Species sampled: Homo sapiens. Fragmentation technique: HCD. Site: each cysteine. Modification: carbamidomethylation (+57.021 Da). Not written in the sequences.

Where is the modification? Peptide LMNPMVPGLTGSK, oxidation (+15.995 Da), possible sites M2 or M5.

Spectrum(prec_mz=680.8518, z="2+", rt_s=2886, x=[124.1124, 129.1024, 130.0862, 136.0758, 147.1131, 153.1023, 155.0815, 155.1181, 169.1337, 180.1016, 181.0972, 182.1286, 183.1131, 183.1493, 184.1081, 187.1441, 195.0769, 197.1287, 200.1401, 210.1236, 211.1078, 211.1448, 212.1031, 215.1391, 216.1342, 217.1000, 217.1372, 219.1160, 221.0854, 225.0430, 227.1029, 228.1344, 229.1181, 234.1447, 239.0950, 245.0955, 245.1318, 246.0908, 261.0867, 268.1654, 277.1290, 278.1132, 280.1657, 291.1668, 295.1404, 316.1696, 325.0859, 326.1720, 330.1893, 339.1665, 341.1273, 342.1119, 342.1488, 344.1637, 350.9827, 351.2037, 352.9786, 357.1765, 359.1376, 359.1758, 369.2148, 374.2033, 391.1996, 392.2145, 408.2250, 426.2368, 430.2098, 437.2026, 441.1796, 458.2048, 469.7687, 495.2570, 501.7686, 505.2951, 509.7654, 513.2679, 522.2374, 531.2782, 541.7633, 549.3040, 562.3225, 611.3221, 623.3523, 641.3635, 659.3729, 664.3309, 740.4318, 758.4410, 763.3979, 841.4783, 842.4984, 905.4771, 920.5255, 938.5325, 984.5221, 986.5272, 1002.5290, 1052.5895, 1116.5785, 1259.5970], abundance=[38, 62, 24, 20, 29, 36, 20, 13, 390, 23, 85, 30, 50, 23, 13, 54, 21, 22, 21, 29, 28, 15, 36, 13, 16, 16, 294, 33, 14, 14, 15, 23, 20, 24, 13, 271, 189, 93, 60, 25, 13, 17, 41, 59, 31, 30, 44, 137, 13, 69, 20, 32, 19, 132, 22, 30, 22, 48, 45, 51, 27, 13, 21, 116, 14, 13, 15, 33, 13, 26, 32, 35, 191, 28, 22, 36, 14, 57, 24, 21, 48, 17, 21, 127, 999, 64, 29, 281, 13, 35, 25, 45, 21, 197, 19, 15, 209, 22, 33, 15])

Ion evidence (b2 at 245.1318, y10^2+ at 501.7686 and y10 at 1002.5290) fits M5, not M2. Modified at M5: LMNPM[Oxidation]VPGLTGSK.

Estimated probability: 99%
Assignments:
y1-H2O	129.1024
y1-NH3	130.0862
y1	147.1131
int(PG)	155.0815
int(VP-CO)	169.1337
int(NP-CO)	184.1081
int(LT-CO)	187.1441
int(VP)	197.1287
int(NP)	212.1031
int(LT)	215.1391
y2-H2O	216.1342
int(PM[Oxidation]-CO)	217.1000
a2	217.1372
y2	234.1447
int(PM[Oxidation])	245.0955
b2	245.1318
int(MN)	246.0908
int(PGL)	268.1654
y3	291.1668
y7^2+	330.1893
b3-NH3	342.1488
int(PM[Oxidation]V)	344.1637
int(NPM[Oxidation])	359.1376
b3	359.1758
int(PGLT)	369.2148
y4-H2O	374.2033
y4	392.2145
int(PGLTG)	426.2368
int(NPM[Oxidation]V)	458.2048
y10-CH4SO^2+	469.7687
y10^2+	501.7686
y5	505.2951
int(PGLTGS)	513.2679
y6	562.3225
int(PM[Oxidation]VPGL)	611.3221
y7-H2O	641.3635
y7	659.3729
y8-H2O	740.4318
y8	758.4410
y9-CH4SO	841.4783
y9	905.4771
y10-CH4SO	938.5325
y10-H2O	984.5221
y10	1002.5290
y11	1116.5785